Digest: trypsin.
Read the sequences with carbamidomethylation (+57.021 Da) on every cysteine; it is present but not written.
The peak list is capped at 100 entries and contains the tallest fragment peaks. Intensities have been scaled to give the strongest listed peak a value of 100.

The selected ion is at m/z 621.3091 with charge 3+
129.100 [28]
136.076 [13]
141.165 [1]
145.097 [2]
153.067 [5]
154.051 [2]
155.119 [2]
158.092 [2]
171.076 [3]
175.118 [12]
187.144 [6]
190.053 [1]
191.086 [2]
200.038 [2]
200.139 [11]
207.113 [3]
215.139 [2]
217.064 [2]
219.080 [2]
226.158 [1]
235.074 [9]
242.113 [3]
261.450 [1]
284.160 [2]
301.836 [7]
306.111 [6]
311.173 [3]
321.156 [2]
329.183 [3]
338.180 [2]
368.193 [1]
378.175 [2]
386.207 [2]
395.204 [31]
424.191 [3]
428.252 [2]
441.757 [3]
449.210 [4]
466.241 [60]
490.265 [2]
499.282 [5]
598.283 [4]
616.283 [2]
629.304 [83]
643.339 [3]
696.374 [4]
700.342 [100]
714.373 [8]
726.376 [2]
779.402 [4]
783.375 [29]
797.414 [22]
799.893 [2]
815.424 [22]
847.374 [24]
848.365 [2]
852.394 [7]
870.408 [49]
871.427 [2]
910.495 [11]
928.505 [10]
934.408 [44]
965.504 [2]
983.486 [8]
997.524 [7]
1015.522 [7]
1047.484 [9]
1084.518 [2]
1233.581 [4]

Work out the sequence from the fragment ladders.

Precursor at m/z 621.3091 and 3+, hence neutral mass 1860.905 Da.

y series (read from the C-terminus; start 19.018, water plus a proton):
y1 175.118: +156.100 = R
y2 338.180: +163.062 = Y
y3 395.204: +57.024 = G
y4 466.241: +71.037 = A
y5 629.304: +163.063 = Y
y6 700.342: +71.038 = A
y7 847.374: +147.032 = M(+15.99)
y8 934.408: +87.034 = S
y9 1047.484: +113.076 = L/I
Gap between the last y ion and the whole peptide (MH+): 814.43 = a gap that this step does not resolve

Starting from a proton (1.007), the b series reads from the N-terminus:
b2 200.139: +199.132 = perhaps A + K (order unknown)
b3 329.183: +129.044 = E
b4 386.207: +57.024 = G
b5 499.282: +113.075 = L/I
b7 643.339: +144.057 = perhaps G + S (order unknown)
b8 714.373: +71.034 = A
b9 815.424: +101.051 = T
b10 928.505: +113.081 = L/I
b11 1015.522: +87.017 = S

The steps fix [gap 199.132]EGL[gap 144.057]ATLSM[Oxidation]AYAGYR, where a mass stands for residues that they leave open. Each L may be isoleucine.

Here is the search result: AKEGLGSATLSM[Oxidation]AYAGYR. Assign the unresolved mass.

AK weighs 199.132, for the gap of 199.132.
GS weighs 144.053, for the gap of 144.057.
Whole peptide: calculated 1860.904 Da, measured 1860.905.

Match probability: 99%
Ions assigned: 175.12 y1, 338.18 y2, 395.20 y3, 466.24 y4, 629.30 y5, 700.34 y6, 847.37 y7, 424.19 y7^2, 934.41 y8, 1047.48 y9, 200.14 b2, 329.18 b3, 386.21 b4, 499.28 b5, 643.34 b7, 714.37 b8, 815.42 b9, 928.51 b10, 1015.52 b11, 158.09 y1-NH3, 321.16 y2-NH3, 378.18 y3-NH3, 449.21 y4-NH3, 783.38 y7-CH4SO, 870.41 y8-CH4SO, 983.49 y9-CH4SO, 311.17 b3-H2O, 368.19 b4-H2O, 696.37 b8-H2O, 797.41 b9-H2O, 910.50 b10-H2O, 997.52 b11-H2O, 187.14 internal TL-CO, 191.09 internal M[Oxidation]A-CO, 215.14 internal TL, 217.06 internal SM[Oxidation]-H2O, 219.08 internal M[Oxidation]A, 235.07 internal SM[Oxidation], 306.11 internal SM[Oxidation]A, 428.25 internal KEGL, 136.08 imm. Y